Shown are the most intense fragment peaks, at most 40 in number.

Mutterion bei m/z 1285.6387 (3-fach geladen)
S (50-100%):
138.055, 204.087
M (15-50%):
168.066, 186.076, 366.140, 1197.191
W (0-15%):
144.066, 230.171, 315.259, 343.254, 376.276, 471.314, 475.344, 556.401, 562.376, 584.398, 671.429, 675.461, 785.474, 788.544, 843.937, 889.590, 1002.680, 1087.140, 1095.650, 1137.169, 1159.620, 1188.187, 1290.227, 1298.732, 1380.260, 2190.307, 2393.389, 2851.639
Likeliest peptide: (+229.16)-LQLSNGN(+1663.61)MTLTLLSVK(+229.16) as its M+1 isotope
Probability correct: 90%
Other candidates: nothing close
PTMs: a TMT 6/10/11-plex tag on the N-terminus, an N-glycan of composition HexNAc5Hex4 on N7 and a TMT 6/10/11-plex tag on K16
Elemental formula: C155[13C]8H279N27[15N]2O73S
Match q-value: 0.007
Protein match: Cell adhesion molecule CEACAM6 (CEACAM6, P40199)
Residues: 191-206
Measured neutral mass: 3853.894 Da (M+1 peak)
Assigned peaks: 138.055 (oxonium HexNAc fragment), 204.087 (oxonium HexNAc), 168.066 (oxonium HexNAc-2H2O), 186.076 (oxonium HexNAc-H2O), 1197.191 (Y1^2), 366.140 (oxonium HexHexNAc), 376.276 (y1), 562.376 (y3), 144.066 (oxonium HexNAc fragment), 230.171 (intact tag), 471.314 (b2), 1095.650 (Y0^2), 675.461 (y4), 475.344 (y2), 889.590 (y6), 671.429 (b4), 1298.732 (Y2^2), 788.544 (y5), 584.398 (b3), 343.254 (b1), 2393.389 (Y1), 2190.307 (Y0), 315.259 (a1), 785.474 (b5), 1002.680 (y7), 556.401 (a3)

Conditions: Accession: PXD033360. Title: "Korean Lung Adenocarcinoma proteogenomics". In terms of species, the sample is from Homo sapiens. Cryo-pulverized tissue lysed in 8 M urea, reduced, alkylated, LysC/trypsin digested, TMT 10-plex labelled, high-pH reversed-phase fractionated (24 fractions), nanoLC C18 50 cm, 180 min gradient, Q Exactive DDA HCD. Recorded for this sample: material: lung tissue; clinical group: never-smoker lung adenocarcinoma without EGFR or ALK alteration; extract: tryptic peptides, high-pH reversed-phase fraction, global proteome; fraction: 23. Proteins were subjected to digestion with trypsin. These are HCD spectra acquired on Q Exactive.